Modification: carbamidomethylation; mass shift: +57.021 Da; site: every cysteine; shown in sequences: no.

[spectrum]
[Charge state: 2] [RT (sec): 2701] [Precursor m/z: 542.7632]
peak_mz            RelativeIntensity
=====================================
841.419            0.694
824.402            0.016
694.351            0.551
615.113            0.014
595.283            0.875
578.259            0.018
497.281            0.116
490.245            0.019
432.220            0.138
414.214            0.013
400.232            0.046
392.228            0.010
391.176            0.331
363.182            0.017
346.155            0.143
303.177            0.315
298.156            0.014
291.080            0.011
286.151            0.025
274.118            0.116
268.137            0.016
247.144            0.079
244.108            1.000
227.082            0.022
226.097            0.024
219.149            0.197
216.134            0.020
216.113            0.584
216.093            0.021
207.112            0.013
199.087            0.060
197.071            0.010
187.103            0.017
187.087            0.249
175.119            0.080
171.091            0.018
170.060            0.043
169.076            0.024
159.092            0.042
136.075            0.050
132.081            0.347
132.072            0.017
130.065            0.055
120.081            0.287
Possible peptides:
1. GWFVYQ(deam)QR | confident, 98%
Monoisotopic mass: 1083.5138 Da
Error: -1.8 ppm
Protein match: Insulin-degrading enzyme (IDE, P14735)
Location: 775-782
Taxon: Homo sapiens
What each peak is: b2 244.108 | y4 595.283 | y6 841.419 | a2 216.113 | y5 694.351 | b3 391.176 | y2 303.177 | imm F 120.081 | internal-FV-CO 219.149 | y3 432.220 | y1 175.119 | internal-FV 247.144 | imm Y 136.075 | imm W 159.092 | y2-NH3 286.151 | b2-H2O 226.097 | b4 490.245 | y4-NH3 578.259 | a3 363.182

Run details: organism=Homo sapiens. Proteolytic enzyme: trypsin. Fragmentation mode: HCD.